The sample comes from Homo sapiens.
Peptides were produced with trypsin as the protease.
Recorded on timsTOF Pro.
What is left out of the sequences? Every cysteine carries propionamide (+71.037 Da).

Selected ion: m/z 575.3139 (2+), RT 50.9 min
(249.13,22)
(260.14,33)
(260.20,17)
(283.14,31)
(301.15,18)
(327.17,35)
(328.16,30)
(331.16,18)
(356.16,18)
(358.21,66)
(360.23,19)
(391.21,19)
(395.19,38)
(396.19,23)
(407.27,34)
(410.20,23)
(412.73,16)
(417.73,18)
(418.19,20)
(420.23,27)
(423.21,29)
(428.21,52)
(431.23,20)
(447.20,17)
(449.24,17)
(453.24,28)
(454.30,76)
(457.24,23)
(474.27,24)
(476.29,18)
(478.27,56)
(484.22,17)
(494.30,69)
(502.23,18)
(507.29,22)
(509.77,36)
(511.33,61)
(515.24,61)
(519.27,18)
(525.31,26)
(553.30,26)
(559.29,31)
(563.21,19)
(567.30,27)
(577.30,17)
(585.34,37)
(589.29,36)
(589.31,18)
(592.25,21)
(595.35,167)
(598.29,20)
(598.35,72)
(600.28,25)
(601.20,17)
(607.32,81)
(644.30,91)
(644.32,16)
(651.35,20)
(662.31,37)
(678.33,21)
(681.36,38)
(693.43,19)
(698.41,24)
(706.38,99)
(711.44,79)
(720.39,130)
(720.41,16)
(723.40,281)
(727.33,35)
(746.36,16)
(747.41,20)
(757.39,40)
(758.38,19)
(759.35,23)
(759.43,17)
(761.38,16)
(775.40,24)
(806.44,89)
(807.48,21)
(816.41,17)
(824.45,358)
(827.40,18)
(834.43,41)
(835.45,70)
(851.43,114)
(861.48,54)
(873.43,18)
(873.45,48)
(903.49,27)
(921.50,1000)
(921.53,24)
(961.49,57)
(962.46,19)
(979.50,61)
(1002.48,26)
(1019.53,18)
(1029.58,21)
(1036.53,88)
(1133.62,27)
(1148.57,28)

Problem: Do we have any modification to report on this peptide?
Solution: No reportable modification.

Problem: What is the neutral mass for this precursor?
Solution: 1148.613 Da = 2 × (m/z − 1.00728).

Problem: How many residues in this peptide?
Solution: The peptide is 10 residues long.

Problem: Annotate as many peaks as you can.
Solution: y2 260.20 | int(PTQ) 327.17 | int(TQT) 331.16 | y3 407.27 | y7²⁺ 412.73 | int(TQTS) 418.19 | int(PTQT) 428.21 | int(TSFL) 449.24 | y4-H2O 476.29 | y4 494.30 | y9-H2O²⁺ 509.77 | int(PTQTS) 515.24 | y5 595.35 | int(PTQTSF) 662.31 | y6-NH3 706.38 | y6 723.40 | y7-H2O 806.44 | y7 824.45 | y8-H2O 903.49 | y8 921.50 | y9 1036.53

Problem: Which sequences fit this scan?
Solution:
  LDPTQTSFLK 99%

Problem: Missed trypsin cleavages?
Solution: Count: 0.

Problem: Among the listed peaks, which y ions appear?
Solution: y2, y3, y4, y5, y6, y7, y8 and y9.

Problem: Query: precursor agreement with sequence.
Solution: Calculated m/z 575.3111 implies an error of +4.8 ppm.